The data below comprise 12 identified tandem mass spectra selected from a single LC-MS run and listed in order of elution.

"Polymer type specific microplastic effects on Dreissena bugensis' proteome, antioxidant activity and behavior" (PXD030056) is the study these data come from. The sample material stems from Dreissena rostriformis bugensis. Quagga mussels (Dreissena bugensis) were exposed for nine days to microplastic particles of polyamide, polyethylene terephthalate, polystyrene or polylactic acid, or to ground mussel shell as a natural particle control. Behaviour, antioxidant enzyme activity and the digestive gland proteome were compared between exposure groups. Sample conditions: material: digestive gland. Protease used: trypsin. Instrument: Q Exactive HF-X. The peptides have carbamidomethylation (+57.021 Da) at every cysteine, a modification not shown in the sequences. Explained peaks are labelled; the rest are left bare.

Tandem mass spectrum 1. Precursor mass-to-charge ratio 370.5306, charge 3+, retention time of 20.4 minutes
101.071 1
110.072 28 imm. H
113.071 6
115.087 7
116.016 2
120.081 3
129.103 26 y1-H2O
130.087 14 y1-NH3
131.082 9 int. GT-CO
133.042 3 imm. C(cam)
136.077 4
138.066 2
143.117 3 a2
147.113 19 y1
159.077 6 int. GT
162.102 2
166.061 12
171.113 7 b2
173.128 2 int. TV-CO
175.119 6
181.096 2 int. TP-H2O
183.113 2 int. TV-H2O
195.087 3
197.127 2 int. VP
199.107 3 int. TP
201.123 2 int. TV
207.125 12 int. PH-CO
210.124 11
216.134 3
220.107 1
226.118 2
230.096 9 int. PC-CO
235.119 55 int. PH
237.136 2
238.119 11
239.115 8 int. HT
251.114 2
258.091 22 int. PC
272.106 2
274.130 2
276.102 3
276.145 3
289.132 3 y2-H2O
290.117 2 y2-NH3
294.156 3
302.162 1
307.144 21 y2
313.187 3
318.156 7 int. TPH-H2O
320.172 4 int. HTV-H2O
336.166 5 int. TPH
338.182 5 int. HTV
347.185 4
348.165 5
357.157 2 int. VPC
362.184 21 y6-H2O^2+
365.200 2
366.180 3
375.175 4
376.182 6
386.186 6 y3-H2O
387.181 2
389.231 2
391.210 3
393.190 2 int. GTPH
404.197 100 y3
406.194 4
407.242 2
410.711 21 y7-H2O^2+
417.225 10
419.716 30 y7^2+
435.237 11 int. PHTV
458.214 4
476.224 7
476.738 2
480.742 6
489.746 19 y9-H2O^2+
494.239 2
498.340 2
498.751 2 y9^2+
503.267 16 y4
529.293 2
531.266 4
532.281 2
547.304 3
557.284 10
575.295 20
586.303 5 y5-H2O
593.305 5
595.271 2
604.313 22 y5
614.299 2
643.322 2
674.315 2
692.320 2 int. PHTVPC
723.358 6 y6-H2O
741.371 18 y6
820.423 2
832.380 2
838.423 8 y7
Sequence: IGTPHTVPCK
Assignment confidence: 0.99
Calculated mass: 1108.5699 Da | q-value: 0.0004

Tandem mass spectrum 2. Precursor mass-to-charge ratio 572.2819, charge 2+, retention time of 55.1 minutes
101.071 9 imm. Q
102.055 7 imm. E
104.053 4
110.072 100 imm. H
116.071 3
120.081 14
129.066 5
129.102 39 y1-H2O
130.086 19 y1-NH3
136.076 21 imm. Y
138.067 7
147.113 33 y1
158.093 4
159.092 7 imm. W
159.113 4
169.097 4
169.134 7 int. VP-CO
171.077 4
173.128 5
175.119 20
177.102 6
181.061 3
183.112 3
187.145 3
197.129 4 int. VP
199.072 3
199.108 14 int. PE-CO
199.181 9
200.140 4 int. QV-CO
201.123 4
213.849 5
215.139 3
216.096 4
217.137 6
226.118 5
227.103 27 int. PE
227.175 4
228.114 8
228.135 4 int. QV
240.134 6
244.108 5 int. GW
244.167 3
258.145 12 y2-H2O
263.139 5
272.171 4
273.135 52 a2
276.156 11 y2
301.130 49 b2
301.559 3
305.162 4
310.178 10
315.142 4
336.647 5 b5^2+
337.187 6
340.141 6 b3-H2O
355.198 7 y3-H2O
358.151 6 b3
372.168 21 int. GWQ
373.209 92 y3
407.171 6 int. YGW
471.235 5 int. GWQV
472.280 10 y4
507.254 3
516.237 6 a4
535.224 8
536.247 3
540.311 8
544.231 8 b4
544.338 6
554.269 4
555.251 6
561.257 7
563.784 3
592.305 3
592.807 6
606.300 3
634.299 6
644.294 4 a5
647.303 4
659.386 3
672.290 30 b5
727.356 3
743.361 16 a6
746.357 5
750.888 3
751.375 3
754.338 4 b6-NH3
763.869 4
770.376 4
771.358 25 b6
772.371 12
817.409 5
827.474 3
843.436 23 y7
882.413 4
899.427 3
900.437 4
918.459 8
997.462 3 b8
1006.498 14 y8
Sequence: HYGWQVPEK
Assignment confidence: 0.99
Calculated mass: 1142.5509 Da | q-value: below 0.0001

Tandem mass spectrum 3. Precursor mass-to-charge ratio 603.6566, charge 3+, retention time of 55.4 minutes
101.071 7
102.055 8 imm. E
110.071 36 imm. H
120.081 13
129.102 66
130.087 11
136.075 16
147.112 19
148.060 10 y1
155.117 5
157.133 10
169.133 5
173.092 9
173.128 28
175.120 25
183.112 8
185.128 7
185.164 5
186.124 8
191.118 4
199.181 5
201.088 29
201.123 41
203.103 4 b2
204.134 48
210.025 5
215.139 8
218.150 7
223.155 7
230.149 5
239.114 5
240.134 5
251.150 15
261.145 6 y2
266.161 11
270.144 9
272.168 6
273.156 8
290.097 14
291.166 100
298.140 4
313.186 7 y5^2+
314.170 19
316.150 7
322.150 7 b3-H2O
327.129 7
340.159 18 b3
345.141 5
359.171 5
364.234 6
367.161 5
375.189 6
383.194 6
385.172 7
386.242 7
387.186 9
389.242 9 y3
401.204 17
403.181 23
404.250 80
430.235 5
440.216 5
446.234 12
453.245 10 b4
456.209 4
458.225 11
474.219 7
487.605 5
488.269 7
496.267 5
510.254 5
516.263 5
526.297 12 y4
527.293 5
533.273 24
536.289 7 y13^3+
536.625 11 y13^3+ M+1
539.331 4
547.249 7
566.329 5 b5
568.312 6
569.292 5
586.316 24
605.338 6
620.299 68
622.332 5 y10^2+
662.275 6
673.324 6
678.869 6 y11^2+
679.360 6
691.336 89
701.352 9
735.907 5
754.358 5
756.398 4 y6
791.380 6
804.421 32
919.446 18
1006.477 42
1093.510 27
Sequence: TTHLITKEEMVHKLE
Assignment confidence: 0.90
Calculated mass: 1807.9502 Da | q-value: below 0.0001

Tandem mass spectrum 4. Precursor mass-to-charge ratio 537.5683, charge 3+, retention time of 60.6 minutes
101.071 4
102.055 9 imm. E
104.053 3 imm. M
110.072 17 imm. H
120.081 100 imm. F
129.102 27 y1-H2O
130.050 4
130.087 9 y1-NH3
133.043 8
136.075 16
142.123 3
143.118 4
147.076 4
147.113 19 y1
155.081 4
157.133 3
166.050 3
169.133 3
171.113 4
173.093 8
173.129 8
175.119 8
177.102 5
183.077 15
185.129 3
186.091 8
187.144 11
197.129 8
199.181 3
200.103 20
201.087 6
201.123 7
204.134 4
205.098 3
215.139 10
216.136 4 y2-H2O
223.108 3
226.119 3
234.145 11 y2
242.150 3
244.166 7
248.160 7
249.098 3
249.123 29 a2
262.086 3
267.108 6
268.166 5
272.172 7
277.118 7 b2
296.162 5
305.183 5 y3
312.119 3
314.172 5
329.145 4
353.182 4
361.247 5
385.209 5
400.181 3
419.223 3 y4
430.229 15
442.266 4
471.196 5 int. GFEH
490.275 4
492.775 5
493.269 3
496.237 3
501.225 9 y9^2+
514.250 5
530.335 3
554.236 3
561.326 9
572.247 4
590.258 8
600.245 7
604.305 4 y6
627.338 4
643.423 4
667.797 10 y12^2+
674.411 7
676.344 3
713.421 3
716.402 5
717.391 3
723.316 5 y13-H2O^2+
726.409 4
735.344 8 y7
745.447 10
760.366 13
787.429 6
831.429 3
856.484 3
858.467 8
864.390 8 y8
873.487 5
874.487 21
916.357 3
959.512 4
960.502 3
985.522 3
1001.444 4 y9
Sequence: FEGFEHEMNANASK
Assignment confidence: 0.99
Calculated mass: 1609.6831 Da | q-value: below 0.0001
Probably mixed in: AQEALAEITK [z=2] - b2 200.103, y2 248.160, b3 329.145, y3 361.247, b4 400.181, y5 561.326, y6 674.411, y7 745.447, y8 874.487

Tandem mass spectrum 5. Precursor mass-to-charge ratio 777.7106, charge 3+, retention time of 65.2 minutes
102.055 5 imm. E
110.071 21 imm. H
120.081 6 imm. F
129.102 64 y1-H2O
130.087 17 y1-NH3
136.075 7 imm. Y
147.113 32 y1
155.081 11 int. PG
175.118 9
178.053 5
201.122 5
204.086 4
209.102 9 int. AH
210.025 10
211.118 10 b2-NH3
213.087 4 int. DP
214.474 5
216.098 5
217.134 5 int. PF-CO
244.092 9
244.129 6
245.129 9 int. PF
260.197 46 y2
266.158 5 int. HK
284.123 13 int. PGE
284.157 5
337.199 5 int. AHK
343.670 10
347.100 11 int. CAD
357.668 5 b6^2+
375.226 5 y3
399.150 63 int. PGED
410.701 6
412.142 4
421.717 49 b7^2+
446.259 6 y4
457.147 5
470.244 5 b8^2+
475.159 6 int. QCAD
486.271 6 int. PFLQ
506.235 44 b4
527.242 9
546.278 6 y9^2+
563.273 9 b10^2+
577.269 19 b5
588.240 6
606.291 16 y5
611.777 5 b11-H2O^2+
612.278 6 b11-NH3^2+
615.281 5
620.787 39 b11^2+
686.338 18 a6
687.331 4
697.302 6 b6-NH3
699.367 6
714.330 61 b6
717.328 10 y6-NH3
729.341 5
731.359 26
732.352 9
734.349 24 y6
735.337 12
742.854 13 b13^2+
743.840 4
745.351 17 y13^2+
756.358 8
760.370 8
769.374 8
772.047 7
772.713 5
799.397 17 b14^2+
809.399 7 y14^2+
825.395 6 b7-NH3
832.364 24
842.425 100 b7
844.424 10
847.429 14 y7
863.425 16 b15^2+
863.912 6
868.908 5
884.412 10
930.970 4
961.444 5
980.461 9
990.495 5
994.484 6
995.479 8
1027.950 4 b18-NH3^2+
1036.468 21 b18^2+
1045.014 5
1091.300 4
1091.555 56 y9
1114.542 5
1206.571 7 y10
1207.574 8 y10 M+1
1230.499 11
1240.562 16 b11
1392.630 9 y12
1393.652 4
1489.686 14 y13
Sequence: ARYDAHKPGEDPFLQCADIK
Assignment confidence: 0.99
Calculated mass: 2330.1114 Da | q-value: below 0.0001

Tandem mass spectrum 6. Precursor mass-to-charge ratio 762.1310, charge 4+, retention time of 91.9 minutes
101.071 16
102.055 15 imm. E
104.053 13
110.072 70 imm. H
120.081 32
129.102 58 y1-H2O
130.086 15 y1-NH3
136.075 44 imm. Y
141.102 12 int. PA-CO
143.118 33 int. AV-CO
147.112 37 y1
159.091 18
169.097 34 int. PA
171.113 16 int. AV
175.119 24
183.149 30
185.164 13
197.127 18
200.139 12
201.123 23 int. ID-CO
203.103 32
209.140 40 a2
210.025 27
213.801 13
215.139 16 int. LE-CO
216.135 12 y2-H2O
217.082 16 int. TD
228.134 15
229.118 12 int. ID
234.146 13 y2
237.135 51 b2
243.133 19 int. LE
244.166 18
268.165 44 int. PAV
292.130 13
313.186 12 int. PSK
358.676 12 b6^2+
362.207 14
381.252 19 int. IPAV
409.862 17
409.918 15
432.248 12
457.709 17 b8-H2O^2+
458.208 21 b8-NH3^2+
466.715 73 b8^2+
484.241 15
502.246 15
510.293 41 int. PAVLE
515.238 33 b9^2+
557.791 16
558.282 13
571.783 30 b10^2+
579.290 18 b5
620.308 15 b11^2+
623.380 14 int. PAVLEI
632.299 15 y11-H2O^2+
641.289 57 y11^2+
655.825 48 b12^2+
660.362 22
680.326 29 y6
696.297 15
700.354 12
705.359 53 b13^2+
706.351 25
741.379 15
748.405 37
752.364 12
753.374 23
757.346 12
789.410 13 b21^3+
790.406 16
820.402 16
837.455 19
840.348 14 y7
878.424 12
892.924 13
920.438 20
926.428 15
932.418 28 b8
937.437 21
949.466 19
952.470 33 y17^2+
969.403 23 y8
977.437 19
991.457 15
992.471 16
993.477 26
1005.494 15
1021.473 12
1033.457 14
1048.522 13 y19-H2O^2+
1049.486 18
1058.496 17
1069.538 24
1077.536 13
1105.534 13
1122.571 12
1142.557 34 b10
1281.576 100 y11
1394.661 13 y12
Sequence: HVIDNHTDPIPAVLEIPSKECPYDASK
Assignment confidence: 0.99
Calculated mass: 3044.4913 Da | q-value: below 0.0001

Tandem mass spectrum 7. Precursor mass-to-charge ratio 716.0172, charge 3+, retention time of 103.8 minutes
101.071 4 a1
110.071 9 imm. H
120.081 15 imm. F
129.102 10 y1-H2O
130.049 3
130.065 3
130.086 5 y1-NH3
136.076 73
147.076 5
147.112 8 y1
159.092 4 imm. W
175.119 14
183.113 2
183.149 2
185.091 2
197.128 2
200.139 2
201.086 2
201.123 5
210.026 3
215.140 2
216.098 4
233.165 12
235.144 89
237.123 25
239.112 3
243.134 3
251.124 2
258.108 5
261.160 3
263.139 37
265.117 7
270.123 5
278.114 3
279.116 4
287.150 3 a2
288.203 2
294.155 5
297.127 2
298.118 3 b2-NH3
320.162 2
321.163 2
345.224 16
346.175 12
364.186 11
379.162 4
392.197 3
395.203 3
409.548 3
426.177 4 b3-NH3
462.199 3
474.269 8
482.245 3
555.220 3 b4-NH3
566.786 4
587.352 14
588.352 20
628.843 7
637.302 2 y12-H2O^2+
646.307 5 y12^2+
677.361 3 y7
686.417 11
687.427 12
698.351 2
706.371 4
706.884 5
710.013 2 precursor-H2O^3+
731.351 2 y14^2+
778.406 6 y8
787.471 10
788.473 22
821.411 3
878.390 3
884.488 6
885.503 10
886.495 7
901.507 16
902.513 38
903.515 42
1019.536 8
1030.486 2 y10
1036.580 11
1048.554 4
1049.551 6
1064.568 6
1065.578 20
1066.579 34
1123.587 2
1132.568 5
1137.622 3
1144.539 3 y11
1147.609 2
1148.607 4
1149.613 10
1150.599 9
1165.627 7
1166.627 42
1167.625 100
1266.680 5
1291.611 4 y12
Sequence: QWQELAVFNDHTAMATGVK
Assignment confidence: 0.90
Calculated mass: 2145.0313 Da | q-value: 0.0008
Probably mixed in: VGHTPDYIFLLR [z=2] - y1 175.119, y2 288.203, b3 294.155, b4 395.203, y8 1036.580, y9 1137.622

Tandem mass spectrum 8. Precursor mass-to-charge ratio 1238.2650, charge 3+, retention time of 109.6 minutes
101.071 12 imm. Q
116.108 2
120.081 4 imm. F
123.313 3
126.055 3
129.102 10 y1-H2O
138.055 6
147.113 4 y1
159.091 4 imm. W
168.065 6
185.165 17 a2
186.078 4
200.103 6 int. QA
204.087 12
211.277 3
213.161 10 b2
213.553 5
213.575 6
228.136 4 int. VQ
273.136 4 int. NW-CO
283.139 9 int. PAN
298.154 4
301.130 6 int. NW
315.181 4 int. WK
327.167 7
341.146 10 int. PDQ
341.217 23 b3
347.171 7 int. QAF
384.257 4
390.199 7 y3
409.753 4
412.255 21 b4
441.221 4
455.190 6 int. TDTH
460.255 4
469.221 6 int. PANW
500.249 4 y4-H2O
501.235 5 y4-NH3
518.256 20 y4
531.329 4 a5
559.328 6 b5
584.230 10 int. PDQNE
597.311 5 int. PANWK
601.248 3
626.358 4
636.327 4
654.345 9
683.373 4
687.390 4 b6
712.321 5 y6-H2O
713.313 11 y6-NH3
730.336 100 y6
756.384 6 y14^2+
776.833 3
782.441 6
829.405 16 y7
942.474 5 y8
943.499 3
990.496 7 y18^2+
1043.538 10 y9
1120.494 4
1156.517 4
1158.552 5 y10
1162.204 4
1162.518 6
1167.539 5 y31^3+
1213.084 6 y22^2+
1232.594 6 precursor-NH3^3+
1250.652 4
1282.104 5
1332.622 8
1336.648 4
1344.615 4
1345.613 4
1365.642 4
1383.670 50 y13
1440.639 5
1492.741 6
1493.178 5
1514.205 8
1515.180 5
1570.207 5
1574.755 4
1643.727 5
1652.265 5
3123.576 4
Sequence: LVQAFQFTDTHGEVCPANWKPGADTIVPDQNEK
Assignment confidence: 0.99
Calculated mass: 3711.7628 Da | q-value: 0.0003

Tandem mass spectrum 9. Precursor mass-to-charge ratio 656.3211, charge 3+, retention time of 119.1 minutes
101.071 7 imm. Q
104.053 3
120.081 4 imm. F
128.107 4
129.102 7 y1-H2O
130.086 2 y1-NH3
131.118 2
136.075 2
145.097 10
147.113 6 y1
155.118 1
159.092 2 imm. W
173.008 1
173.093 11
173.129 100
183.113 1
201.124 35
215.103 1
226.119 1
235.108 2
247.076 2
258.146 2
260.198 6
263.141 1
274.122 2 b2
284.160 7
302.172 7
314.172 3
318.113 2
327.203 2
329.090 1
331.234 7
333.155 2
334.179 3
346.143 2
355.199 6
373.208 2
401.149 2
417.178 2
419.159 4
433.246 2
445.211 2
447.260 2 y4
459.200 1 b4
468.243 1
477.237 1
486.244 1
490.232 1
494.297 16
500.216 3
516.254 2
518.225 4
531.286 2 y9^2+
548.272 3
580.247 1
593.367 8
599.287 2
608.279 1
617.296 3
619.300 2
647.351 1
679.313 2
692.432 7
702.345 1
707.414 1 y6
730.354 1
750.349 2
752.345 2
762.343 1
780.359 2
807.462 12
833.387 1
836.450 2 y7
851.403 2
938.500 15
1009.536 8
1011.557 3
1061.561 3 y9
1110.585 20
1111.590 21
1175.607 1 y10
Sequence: LCNAFWNPQEFLDGKK
Assignment confidence: 0.90
Calculated mass: 1965.9407 Da | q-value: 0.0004
Probably mixed in: TVTAMDVVYALK [z=2] - b2 201.124, y2 260.198, b3 302.172, y3 331.234, b4 373.208, y4 494.297, y5 593.367, y6 692.432, y7 807.462, y8 938.500, y9 1009.536, y10 1110.585

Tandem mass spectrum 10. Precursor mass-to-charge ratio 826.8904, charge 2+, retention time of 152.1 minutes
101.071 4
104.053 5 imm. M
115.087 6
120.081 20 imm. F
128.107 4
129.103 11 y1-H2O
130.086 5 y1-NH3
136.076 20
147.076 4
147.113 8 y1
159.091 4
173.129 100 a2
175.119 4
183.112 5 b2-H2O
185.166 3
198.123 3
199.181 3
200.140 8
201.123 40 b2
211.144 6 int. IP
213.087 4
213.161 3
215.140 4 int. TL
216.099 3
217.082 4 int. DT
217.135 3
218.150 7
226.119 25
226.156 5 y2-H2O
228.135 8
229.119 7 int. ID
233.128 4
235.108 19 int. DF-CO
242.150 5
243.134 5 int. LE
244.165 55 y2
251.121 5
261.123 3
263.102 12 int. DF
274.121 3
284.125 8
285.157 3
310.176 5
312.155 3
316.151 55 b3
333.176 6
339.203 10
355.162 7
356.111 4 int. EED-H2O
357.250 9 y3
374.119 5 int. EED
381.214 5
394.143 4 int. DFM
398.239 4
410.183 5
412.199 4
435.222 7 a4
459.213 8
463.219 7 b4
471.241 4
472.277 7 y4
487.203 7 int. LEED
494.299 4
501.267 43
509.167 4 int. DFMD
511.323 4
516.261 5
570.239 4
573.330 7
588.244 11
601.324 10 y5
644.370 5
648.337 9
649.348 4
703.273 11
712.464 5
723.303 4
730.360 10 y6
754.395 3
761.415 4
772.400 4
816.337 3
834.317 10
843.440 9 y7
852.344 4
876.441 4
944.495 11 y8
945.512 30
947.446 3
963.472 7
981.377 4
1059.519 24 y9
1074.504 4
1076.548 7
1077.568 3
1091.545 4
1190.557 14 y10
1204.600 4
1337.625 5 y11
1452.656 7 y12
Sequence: SIDFMDTLEEDIPK
Assignment confidence: 0.99
Calculated mass: 1651.7651 Da | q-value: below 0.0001

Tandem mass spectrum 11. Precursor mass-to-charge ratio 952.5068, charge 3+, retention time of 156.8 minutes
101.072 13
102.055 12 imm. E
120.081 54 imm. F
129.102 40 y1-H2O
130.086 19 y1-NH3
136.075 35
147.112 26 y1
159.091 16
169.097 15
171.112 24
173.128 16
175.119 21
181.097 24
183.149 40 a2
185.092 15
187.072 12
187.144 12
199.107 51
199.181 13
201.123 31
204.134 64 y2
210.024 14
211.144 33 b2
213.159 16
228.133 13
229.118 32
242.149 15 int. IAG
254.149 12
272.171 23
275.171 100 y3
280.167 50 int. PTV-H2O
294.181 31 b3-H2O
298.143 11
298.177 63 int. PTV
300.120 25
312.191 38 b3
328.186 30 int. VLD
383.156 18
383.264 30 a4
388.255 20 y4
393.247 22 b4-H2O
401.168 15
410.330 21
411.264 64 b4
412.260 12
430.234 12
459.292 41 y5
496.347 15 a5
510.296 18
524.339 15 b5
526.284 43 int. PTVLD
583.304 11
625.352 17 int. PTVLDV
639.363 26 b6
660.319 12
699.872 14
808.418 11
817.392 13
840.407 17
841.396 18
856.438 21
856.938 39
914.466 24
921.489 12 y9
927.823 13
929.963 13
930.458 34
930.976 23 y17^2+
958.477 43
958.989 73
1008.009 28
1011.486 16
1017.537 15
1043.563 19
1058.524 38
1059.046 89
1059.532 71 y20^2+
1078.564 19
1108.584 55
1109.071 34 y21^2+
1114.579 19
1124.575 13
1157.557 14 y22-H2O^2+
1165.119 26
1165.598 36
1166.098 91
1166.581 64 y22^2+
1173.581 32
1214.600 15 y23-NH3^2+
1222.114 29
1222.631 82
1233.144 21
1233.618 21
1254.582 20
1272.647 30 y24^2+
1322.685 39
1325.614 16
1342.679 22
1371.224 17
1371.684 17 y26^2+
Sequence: IPTVLDVTVGFPTDRPEPSLM[+15.9949]DAIAGK
Assignment confidence: 0.90
Calculated mass: 2854.4786 Da | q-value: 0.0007

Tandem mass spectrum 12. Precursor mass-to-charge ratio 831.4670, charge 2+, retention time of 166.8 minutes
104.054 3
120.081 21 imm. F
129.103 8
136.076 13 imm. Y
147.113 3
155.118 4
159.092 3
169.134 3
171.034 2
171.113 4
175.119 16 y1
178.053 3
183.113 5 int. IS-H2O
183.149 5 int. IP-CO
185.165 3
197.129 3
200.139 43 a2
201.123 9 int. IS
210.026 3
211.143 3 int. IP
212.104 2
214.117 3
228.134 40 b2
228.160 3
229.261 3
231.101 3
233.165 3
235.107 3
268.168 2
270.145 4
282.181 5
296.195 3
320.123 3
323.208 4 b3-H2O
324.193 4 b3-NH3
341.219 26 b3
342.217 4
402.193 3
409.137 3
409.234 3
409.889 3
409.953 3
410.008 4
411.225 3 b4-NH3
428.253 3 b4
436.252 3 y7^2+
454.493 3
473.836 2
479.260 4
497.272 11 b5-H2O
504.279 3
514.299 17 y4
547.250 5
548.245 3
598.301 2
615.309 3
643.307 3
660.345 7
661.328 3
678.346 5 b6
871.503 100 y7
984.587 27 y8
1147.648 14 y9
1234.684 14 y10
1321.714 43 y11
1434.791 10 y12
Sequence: NLISSYIPFLPLER
Assignment confidence: 0.99
Calculated mass: 1660.9188 Da | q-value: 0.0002